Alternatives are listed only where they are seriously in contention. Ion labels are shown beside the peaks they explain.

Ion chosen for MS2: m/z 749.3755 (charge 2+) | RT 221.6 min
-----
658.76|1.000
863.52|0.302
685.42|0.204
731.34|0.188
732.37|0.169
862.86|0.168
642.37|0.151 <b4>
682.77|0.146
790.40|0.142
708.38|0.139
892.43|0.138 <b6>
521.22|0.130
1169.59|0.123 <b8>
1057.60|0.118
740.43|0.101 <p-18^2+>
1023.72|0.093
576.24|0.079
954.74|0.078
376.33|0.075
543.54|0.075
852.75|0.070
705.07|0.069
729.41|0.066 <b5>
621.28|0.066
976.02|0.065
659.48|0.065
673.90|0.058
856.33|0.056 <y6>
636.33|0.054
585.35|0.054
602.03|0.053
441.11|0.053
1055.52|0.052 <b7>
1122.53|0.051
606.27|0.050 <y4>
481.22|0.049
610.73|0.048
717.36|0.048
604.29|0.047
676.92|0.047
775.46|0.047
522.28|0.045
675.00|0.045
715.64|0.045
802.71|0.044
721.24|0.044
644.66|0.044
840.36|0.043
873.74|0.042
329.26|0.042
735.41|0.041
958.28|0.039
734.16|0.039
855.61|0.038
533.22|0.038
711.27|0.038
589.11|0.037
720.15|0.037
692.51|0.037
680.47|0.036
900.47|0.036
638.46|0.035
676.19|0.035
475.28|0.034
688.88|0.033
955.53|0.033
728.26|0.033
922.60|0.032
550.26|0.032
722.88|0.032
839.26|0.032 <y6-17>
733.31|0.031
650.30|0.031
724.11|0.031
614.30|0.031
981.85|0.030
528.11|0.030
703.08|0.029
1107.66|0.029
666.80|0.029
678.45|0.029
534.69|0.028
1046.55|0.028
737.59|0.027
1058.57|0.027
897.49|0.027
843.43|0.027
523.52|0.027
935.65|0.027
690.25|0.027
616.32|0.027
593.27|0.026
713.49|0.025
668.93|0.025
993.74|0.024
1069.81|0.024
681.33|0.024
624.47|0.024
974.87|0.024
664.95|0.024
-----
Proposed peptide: [TMT6plex]-DVVVSYYNFY
Probability correct: 0.80
Other candidates: -
Measured neutral mass: 1496.736 Da

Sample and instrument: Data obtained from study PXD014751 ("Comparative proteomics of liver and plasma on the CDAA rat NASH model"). Sample origin: Rattus norvegicus. Conditions of this sample: strain: Han Wistar (RjHan:WI); time: 12 weeks on diet; diet: CDAA and CSAA animals mixed in one TMT plex. Enzymatic digestion was performed using trypsin. Run on Orbitrap Fusion Lumos, fragmented with CID. Low-resolution MS/MS; allow 0.5 m/z on fragment masses.